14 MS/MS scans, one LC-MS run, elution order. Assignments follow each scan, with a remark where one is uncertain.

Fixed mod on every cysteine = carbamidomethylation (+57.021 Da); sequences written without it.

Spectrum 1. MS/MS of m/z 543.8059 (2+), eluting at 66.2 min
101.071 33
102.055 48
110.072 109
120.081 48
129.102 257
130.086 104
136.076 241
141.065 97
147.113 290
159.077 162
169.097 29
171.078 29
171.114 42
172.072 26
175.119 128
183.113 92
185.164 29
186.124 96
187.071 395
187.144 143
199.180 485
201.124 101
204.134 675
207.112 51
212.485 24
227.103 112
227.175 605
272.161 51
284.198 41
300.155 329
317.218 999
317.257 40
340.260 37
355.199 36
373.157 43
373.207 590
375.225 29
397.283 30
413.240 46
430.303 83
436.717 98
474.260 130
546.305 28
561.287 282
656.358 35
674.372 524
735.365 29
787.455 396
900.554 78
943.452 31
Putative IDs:
1. GEIIISTPEK: 99%
Calculated mass: 1085.5968 Da
Assignments:
227.18 → internal-II
373.21 → y3
674.37 → y6
199.18 → internal-II-CO
787.46 → y7
187.07 → b2
300.16 → b3
147.11 → y1
561.29 → y5
129.10 → y1-H2O
159.08 → a2
474.26 → y4
227.10 → internal-PE
130.09 → y1-NH3
201.12 → internal-IS
183.11 → internal-IS-H2O
272.16 → a3
102.06 → Imm-E
413.24 → b4
340.26 → internal-III
355.20 → y3-H2O
656.36 → y6-H2O

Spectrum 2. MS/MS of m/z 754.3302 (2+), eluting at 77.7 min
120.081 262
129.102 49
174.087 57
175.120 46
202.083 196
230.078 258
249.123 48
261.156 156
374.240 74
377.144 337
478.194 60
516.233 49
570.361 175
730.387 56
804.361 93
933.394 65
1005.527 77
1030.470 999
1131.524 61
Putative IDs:
1. NDFTPEEEEEIR: 90%
Calculated mass: 1506.6474 Da
Assignments:
1030.47 → y8
377.14 → b3
120.08 → Imm-F
230.08 → b2
202.08 → a2
1131.52 → y9
478.19 → b4
249.12 → internal-FT
175.12 → y1

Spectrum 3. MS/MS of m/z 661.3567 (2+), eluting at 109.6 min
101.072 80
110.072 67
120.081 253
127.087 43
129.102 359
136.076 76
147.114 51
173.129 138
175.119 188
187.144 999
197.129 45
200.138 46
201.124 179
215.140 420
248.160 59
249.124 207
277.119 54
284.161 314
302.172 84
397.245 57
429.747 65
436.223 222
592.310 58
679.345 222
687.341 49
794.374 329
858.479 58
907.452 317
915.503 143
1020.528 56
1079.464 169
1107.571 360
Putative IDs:
1. TLSIIDSGVGMTK: 99%
Calculated mass: 1320.6959 Da
Assignments:
187.14 → a2
215.14 → b2
1107.57 → y11
129.10 → y1-H2O
794.37 → y8
907.45 → y9
284.16 → b3-H2O
436.22 → y4
679.35 → y7
201.12 → internal-LS
173.13 → internal-LS-CO
302.17 → b3
248.16 → y2
592.31 → y6
397.25 → b4-H2O
1020.53 → y10
147.11 → y1
197.13 → b2-H2O

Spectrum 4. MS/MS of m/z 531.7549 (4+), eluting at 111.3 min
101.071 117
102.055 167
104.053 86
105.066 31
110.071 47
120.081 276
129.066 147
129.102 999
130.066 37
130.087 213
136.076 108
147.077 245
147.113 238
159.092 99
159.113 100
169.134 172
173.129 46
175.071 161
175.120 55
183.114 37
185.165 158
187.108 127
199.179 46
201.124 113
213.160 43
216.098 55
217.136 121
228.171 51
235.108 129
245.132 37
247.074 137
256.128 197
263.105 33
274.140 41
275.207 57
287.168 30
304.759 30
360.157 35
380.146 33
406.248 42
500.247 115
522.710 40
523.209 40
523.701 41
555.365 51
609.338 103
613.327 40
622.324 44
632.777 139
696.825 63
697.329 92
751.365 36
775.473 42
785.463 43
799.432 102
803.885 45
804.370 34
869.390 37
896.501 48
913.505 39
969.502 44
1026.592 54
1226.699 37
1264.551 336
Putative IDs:
1. SSVLMDVKPWDDETDMKK: 99%
Calculated mass: 2122.9915 Da
Assignments:
129.10 → y1-H2O
1264.55 → y10
147.08 → a2
147.11 → y1
130.09 → y1-NH3
256.13 → b3-H2O
102.06 → Imm-E
175.07 → b2
632.78 → y10²⁺
500.25 → b5-H2O
159.09 → Imm-W
697.33 → y11²⁺ 13C
104.05 → Imm-M
696.83 → y11²⁺
275.21 → y2
622.32 → y5
406.25 → y3
274.14 → b3
869.39 → y14²⁺
751.37 → y6
360.16 → internal-LMD

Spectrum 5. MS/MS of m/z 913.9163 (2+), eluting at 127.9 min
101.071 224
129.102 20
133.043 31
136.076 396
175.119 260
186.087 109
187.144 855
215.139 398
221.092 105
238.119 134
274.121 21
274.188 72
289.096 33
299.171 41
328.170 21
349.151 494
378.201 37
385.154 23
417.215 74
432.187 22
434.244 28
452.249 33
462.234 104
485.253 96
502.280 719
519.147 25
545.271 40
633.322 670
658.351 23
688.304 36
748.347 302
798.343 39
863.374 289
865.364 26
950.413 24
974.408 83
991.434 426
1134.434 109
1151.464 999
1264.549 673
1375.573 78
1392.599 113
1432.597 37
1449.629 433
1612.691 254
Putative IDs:
1. TIYGQLCQDDMPMVR: 99%
Calculated mass: 1825.8161 Da
Assignments:
1151.46 → y9
187.14 → a2
502.28 → y4
1264.55 → y10
633.32 → y5
349.15 → internal-YGQ
1449.63 → y12
991.43 → y8
215.14 → b2
136.08 → Imm-Y
748.35 → y6
863.37 → y7
175.12 → y1
1612.69 → y13
101.07 → Imm-Q
1392.60 → y11
186.09 → internal-GQ
1134.43 → y9-NH3
221.09 → internal-YG
462.23 → internal-IYGQ
485.25 → y4-NH3
974.41 → y8-NH3
1375.57 → y11-NH3
417.22 → b4-H2O
274.19 → y2
299.17 → internal-GQL
545.27 → b5-H2O
798.34 → y13-NH3²⁺
1432.60 → y12-NH3
378.20 → b3
289.10 → internal-CQ
133.04 → Imm-C(cam)
519.15 → internal-CQDD
658.35 → b6-H2O
432.19 → y7²⁺
274.12 → internal-LC
328.17 → internal-PMV

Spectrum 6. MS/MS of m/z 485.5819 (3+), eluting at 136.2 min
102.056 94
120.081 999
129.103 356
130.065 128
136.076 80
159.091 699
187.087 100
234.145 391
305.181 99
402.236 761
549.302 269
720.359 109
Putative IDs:
1. KYDLEAWFPASK: 90%
Calculated mass: 1453.7242 Da
Assignments:
120.08 → Imm-F
402.24 → y4
159.09 → Imm-W
234.15 → y2
129.10 → y1-H2O
549.30 → y5
720.36 → b6
305.18 → y3
102.06 → Imm-E
136.08 → Imm-Y

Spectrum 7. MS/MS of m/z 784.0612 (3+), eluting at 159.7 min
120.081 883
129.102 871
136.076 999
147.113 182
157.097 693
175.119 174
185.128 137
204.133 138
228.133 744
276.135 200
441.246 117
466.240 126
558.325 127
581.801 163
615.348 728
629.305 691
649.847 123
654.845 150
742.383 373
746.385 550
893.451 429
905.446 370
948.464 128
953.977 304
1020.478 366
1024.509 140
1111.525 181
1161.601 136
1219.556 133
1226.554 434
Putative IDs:
1. AGLSDPNRPIASFMFMGPTGVGK: 90%
Calculated mass: 2349.1610 Da
Assignments:
120.08 → Imm-F
129.10 → y1-H2O
615.35 → y7
746.39 → y8
893.45 → y9
905.45 → y17²⁺
953.98 → y18²⁺
147.11 → y1
581.80 → b12-NH3²⁺
654.85 → b13-H2O²⁺
1024.51 → y10
204.13 → y2
1161.60 → b12-H2O
558.33 → y6
Another precursor seems to contribute: FQFECGNYSGAADYLYQYR, charge 3, m/z 784.67; its peaks: y1 175.12, b2 276.14, y3 466.24, y4 629.31, y5 742.38, y7 1020.48

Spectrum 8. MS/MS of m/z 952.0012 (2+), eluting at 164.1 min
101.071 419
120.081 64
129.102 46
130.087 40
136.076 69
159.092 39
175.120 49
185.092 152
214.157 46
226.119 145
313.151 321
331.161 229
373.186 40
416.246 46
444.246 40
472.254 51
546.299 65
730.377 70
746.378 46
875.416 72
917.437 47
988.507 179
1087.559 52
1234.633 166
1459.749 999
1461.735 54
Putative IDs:
1. TTQIPQFVLEAEGLSNR: 99%
Calculated mass: 1901.9847 Da
Assignments:
1459.75 → y13
101.07 → Imm-Q
313.15 → b3-H2O
331.16 → b3
988.51 → y9
1234.63 → y11
185.09 → b2-H2O
226.12 → internal-PQ
875.42 → y8
730.38 → y13²⁺
546.30 → y5
120.08 → Imm-F
1087.56 → y10
472.25 → y4-NH3
175.12 → y1
746.38 → y7
416.25 → a4
444.25 → b4
373.19 → internal-PQF

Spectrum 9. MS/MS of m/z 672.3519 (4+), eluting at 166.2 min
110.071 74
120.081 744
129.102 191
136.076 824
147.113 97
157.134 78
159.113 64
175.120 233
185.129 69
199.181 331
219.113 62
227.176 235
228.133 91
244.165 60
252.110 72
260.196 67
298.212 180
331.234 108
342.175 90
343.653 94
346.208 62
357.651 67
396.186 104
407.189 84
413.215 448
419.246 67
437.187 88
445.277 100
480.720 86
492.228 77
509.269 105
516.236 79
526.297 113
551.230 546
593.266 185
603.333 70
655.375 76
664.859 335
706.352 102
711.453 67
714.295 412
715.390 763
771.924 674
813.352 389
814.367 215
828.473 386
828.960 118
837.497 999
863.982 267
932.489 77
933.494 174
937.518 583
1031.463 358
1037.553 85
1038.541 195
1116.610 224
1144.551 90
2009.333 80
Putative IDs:
1. HNGQNYVFALLTGYRDPPAGVQIR: 99%
Calculated mass: 2685.3776 Da
Assignments:
837.50 → y8
136.08 → Imm-Y
715.39 → y13²⁺
120.08 → Imm-F
771.92 → y14²⁺
937.52 → y17²⁺
551.23 → b5
714.30 → b6
813.35 → b7
828.47 → y15²⁺
1031.46 → b9
664.86 → y12²⁺
199.18 → internal-LL-CO
863.98 → y16²⁺
227.18 → internal-LL
175.12 → y1
1116.61 → y20-H2O²⁺
298.21 → internal-ALL
228.13 → internal-VQ
1144.55 → b10
437.19 → b4
480.72 → b8²⁺
407.19 → b7²⁺
516.24 → b9²⁺
157.13 → internal-AL-CO
110.07 → Imm-H
252.11 → b2
185.13 → internal-AL
419.25 → y8²⁺
357.65 → b6²⁺
219.11 → internal-FA

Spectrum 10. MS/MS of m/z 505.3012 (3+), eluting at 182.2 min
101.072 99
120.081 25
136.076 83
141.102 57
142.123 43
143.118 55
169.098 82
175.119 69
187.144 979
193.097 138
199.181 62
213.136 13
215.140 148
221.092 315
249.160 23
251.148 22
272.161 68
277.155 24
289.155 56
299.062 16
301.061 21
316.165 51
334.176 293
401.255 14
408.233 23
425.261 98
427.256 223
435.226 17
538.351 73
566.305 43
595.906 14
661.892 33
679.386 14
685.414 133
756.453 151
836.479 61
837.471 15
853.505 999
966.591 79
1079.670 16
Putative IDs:
1. TLGYLIPAFIHLR: 99%
Calculated mass: 1512.8817 Da
Assignments:
853.51 → y7
187.14 → a2
221.09 → internal-GY
334.18 → internal-LGY
427.26 → y7²⁺
756.45 → y6
215.14 → b2
193.10 → internal-GY-CO
685.41 → y5
425.26 → y3
136.08 → Imm-Y
169.10 → internal-PA
966.59 → y8
538.35 → y4
175.12 → y1
272.16 → b3
836.48 → y7-NH3
141.10 → internal-PA-CO
316.17 → internal-PAF
120.08 → Imm-F
277.16 → internal-YL
249.16 → internal-YL-CO
408.23 → y3-NH3
251.15 → internal-IH
435.23 → b4
1079.67 → y9
213.14 → y3²⁺

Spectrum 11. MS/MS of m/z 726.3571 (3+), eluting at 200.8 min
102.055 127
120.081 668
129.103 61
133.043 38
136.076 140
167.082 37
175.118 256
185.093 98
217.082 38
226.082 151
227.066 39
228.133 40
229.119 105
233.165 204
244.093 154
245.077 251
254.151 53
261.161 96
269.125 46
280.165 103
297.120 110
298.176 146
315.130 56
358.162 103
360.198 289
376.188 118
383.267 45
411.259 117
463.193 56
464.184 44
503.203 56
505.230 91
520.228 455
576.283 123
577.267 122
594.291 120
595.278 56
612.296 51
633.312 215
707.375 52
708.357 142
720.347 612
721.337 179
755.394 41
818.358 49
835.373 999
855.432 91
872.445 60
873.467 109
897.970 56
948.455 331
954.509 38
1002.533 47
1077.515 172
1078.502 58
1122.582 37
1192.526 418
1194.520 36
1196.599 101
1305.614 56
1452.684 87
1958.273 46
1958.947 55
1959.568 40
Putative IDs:
1. ENAPSIIFIDEIDSLCGQR: 99%
Calculated mass: 2176.0470 Da
Assignments:
835.37 → y7
120.08 → Imm-F
720.35 → y6
520.23 → y4
1192.53 → y10
948.46 → y8
360.20 → y3
175.12 → y1
245.08 → internal-DE
633.31 → y5
233.17 → internal-IF-CO
244.09 → b2
226.08 → b2-H2O
298.18 → internal-PSI
708.36 → b7-NH3
102.06 → a1
594.29 → b6-H2O
376.19 → internal-FID
411.26 → internal-PSII
297.12 → b3-H2O
229.12 → internal-ID
280.17 → internal-PSI-H2O
358.16 → internal-IDE
185.09 → internal-PS
261.16 → internal-IF
505.23 → internal-FIDE
855.43 → b8-NH3
1452.68 → y12
872.45 → b8
595.28 → b6-NH3
503.20 → y4-NH3
315.13 → b3
1305.61 → y11
707.38 → b7-H2O
612.30 → b6
227.07 → b2-NH3
133.04 → Imm-C(cam)
217.08 → internal-DE-CO
167.08 → internal-PS-H2O

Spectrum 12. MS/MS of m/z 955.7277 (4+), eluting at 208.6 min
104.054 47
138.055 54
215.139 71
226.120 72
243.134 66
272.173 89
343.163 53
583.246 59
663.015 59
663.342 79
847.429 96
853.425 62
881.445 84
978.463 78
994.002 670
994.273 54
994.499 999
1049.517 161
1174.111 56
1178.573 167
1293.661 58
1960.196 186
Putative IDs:
1. EIVQDVTLHDLDAANAQPQGGQDILSLMGQMMKPR: 60%
Assignments:
994.50 → y18²⁺ 13C
994.00 → y18²⁺
1178.57 → y10
1049.52 → b20-H2O²⁺
847.43 → y7
272.17 → y2
881.45 → y16²⁺
978.46 → y8
226.12 → internal-QP
215.14 → a2
243.13 → b2
853.43 → b16²⁺
583.25 → internal-PQGGQD
343.16 → internal-VQD
104.05 → Imm-M

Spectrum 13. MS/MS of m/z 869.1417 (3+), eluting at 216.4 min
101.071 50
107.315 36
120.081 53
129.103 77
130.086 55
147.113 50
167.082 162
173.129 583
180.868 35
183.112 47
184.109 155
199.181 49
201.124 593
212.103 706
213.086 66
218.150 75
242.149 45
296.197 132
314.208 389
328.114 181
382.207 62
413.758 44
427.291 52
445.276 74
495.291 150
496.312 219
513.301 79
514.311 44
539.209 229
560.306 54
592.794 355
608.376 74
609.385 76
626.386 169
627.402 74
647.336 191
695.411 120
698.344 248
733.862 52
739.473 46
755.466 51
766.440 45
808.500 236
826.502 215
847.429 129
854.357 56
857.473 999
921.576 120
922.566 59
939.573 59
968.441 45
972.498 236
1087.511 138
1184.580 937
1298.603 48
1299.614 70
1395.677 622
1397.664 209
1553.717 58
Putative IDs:
1. TVLLSIQALLSAPNPDDPLSDNIAK: 99%
Calculated mass: 2604.4010 Da
Assignments:
857.47 → y8
1184.58 → y11
212.10 → internal-PN
1395.68 → y13
201.12 → b2
173.13 → a2
314.21 → b3
592.79 → y11²⁺
698.34 → y13²⁺
808.50 → b8-H2O
972.50 → y9
539.21 → internal-PNPDD
496.31 → b5-H2O
826.50 → b8
647.34 → y6
328.11 → internal-PDD
184.11 → internal-PN-CO
296.20 → b3-H2O
921.58 → b9-H2O
129.10 → y1-H2O
218.15 → y2
627.40 → b6
445.28 → y4
213.09 → internal-PD
922.57 → b9-NH3
130.09 → y1-NH3
560.31 → y5
733.86 → y14²⁺
427.29 → b4
755.47 → b7
101.07 → Imm-Q
147.11 → y1
183.11 → b2-H2O
242.15 → internal-IQ

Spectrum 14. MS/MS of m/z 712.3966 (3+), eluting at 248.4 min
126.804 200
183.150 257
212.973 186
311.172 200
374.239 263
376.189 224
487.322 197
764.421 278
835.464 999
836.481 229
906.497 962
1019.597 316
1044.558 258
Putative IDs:
1. VDQATLFDLILAANYLNIK: 90%
Calculated mass: 2134.1674 Da
Assignments:
835.46 → y7
906.50 → y8
1019.60 → y9
764.42 → y6
374.24 → y3
487.32 → y4

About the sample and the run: Digestion of the proteins employed trypsin. Instrument used: Q Exactive.